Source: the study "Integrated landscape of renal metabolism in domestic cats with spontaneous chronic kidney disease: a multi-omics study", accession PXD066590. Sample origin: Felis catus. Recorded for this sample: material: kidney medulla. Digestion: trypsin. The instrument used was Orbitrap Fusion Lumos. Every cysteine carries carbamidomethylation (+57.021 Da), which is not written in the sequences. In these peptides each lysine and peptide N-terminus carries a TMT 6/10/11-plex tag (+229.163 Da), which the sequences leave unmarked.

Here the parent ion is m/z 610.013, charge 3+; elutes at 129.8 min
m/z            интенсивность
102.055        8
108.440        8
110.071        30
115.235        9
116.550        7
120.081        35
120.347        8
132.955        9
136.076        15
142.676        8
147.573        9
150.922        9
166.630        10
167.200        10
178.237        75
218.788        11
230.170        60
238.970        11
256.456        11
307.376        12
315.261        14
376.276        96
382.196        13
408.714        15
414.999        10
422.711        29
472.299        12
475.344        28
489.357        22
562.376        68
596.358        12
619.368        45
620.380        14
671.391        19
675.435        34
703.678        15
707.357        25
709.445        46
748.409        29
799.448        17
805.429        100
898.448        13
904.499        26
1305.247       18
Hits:
1) EFIEGVSQFSVK (confidence 98%)
Modified residues: only the fixed ones | Formula: C79[13C]8H136N16[15N]2O24 | Explained intensity: 50% | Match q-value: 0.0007 | From protein: Protein phosphatase 3 regulatory subunit B, alpha (PPP3R1, A0ABI7YZ23) | Residues: 105-116 | Observed mass: 1827.017 Da | Order not fixed by the main ion series: E1-I3, S7-Q8
What each peak is: 805.429 -> b5, 376.276 -> y1, 562.376 -> y3, 230.170 -> tag ion, 709.445 -> y4, 619.368 -> b3, 120.081 -> immonium F, 748.409 -> b4, 475.344 -> y2, 904.499 -> b6, 102.055 -> immonium E